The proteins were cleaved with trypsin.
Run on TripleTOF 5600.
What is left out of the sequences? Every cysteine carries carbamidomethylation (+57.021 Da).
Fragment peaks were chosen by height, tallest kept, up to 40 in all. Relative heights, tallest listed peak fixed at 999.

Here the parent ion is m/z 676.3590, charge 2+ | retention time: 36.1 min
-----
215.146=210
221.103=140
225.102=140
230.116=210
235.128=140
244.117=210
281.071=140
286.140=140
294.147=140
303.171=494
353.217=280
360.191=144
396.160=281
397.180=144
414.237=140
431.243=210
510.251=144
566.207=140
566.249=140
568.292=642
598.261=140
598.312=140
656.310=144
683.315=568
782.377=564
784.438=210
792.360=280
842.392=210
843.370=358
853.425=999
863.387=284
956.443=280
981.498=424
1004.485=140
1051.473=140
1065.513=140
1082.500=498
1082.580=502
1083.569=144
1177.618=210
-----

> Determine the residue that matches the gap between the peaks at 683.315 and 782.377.
A residue mass of 99.068, that of valine (V), matches the observed gap of 99.062.

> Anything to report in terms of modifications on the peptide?
No modification to report.

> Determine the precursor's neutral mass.
Applying (m/z − 1.00728) × 2 yields 1350.703 Da.

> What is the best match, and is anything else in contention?
GVITQAVDHAANR (firm)

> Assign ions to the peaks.
286.140 int(AVD); 353.217 b_4-18; 414.237 int(ITQA); 431.243 y_4; 568.292 y_5; 598.312 y_11^2+; 683.315 y_6; 782.377 y_7; 853.425 y_8; 981.498 y_9; 1065.513 y_10-17; 1177.618 b_12

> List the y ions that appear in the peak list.
y4, y5, y6, y7, y8, y9 and y11.

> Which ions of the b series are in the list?
b12.

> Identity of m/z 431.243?
Ion y_4 is the peak at m/z 431.243: the last 4 residues (AANR), charge 1+.